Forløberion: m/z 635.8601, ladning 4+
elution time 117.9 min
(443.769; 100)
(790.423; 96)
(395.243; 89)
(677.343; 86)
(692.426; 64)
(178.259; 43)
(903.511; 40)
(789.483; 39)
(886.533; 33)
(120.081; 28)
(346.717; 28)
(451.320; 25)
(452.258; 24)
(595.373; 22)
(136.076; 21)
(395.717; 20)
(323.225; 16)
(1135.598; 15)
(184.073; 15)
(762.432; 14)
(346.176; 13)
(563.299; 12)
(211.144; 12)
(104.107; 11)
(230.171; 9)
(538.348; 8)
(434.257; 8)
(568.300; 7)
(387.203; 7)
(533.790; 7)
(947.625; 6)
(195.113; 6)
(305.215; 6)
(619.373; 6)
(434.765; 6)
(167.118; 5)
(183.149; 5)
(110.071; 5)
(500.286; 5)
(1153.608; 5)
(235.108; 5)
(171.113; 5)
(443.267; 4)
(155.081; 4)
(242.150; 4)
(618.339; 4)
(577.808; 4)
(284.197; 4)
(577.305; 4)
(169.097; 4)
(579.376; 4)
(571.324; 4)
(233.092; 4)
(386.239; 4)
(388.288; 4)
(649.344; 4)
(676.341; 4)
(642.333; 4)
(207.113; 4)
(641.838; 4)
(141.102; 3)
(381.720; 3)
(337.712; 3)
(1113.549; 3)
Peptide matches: {"[+304.2071]-EENIIYSFLGLAPPPGSK[+304.2071]": "99%"}
PTMs: a TMTpro tag on the N-terminus and a TMTpro tag on K18 | Molecular formula: C106[13C]14H188N22[15N]4O33 | Share of listed intensity explained: 75% | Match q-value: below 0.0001 | Source protein: SH3 domain-binding glutamic acid-rich protein (Sh3bgr, Q9WUZ7) | Protein's organism: Mus musculus | Order not fixed by the main ion series: Y6-S7, F8-A12
Assignments:
(443.769; 100) <y6²⁺>
(790.423; 96) <b4>
(395.243; 89) <y5²⁺>
(677.343; 86) <b3>
(692.426; 64) <y4>
(178.259; 43) <unknown>
(903.511; 40) <b5>
(789.483; 39) <y5>
(886.533; 33) <y6>
(120.081; 28) <Imm-F>
(346.717; 28) <y4²⁺>
(451.320; 25) <y1>
(452.258; 24) <unknown>
(595.373; 22) <y3>
(136.076; 21) <Imm-Y>
(395.717; 20) <unknown>
(323.225; 16) <unknown>
(1135.598; 15) <b7-H2O>
(184.073; 15) <unknown>
(762.432; 14) <a4>
(346.176; 13) <unknown>
(563.299; 12) <b2>
(211.144; 12) <unknown>
(104.107; 11) <unknown>
(230.171; 9) <unknown>
(538.348; 8) <y2>
(434.257; 8) <b1>
(568.300; 7) <unknown>
(387.203; 7) <unknown>
(533.790; 7) <unknown>
(947.625; 6) <unknown>
(195.113; 6) <internal-PP>
(305.215; 6) <intact tag>
(619.373; 6) <unknown>
(434.765; 6) <y6-H2O²⁺>
(167.118; 5) <internal-PP-CO>
(183.149; 5) <unknown>
(110.071; 5) <unknown>
(500.286; 5) <unknown>
(1153.608; 5) <b7>
(235.108; 5) <internal-SF>
(171.113; 5) <internal-LG>
(443.267; 4) <unknown>
(155.081; 4) <internal-PG>
(242.150; 4) <internal-GLA>
(618.339; 4) <unknown>
(577.808; 4) <unknown>
(284.197; 4) <internal-LGL>
(577.305; 4) <unknown>
(169.097; 4) <internal-AP>
(579.376; 4) <unknown>
(571.324; 4) <unknown>
(233.092; 4) <unknown>
(386.239; 4) <y5-H2O²⁺>
(388.288; 4) <unknown>
(649.344; 4) <a3>
(676.341; 4) <unknown>
(642.333; 4) <unknown>
(207.113; 4) <internal-SF-CO>
(641.838; 4) <unknown>
(141.102; 3) <internal-AP-CO>
(381.720; 3) <unknown>
(337.712; 3) <y4-H2O²⁺>
(1113.549; 3) <unknown>

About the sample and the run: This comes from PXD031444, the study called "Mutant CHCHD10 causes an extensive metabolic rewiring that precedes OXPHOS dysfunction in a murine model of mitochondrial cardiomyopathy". The sample comes from Mus musculus. Conditions of this sample: material: heart. Enzymatic digestion was performed using trypsin. The spectra come from Orbitrap Fusion Lumos, and fragmentation was by HCD.